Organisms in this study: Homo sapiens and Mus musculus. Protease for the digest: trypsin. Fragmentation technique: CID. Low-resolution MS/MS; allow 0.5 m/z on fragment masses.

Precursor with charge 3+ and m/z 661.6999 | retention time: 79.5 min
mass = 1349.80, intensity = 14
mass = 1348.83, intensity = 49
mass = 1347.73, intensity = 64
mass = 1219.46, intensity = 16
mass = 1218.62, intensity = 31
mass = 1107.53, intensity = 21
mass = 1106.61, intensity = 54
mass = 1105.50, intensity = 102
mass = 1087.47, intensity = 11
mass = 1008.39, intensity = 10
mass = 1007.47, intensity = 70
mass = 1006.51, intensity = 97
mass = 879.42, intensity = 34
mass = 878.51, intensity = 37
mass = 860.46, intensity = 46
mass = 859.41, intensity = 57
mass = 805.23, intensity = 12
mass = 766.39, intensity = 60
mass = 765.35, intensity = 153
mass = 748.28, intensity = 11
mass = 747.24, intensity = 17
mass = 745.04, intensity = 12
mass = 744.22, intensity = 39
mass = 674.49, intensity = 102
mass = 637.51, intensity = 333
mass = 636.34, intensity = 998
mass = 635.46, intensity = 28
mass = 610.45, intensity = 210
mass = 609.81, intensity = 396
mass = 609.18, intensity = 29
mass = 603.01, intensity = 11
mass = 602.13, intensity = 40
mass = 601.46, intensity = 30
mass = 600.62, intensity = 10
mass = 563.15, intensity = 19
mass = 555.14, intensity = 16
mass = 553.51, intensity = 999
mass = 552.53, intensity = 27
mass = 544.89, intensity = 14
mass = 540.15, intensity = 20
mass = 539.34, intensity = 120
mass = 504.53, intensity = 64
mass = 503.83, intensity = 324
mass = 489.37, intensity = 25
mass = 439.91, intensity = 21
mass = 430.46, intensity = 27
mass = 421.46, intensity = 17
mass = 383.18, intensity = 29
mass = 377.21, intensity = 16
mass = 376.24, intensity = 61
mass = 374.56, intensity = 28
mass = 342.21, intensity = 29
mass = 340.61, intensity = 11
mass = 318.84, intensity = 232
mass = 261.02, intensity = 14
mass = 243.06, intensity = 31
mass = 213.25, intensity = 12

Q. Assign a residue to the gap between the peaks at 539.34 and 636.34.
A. gap=97.00; residue=proline (P); residue mass=97.05

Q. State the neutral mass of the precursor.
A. A neutral mass of 1982.078 Da follows from (m/z − 1.00728) × 3.

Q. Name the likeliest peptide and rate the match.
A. [+229.1629]-ESANLDFVLEPYK[+229.1629] (99%)

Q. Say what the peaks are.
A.
mz,ion
553.51,b8(2+)
636.34,y3
609.81,b9(2+)
637.51,y3 M+1
503.83,b7(2+)
318.84,y3(2+)
765.35,y4
539.34,y2
674.49,b10(2+)
1105.50,b8
1006.51,b7
1007.47,b7 M+1
1347.73,b10
376.24,y1
766.39,y4 M+1
859.41,b6
1348.83,b10 M+1
878.51,y5
1218.62,b9
383.18,y4(2+)
430.46,b6(2+)
439.91,y5(2+)
540.15,y2 M+1
377.21,y1 M+1
1219.46,b9 M+1

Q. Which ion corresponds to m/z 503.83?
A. You are looking at b7(2+) at m/z 503.83, which corresponds to the first 7 residues (ESANLDF), charge 2+.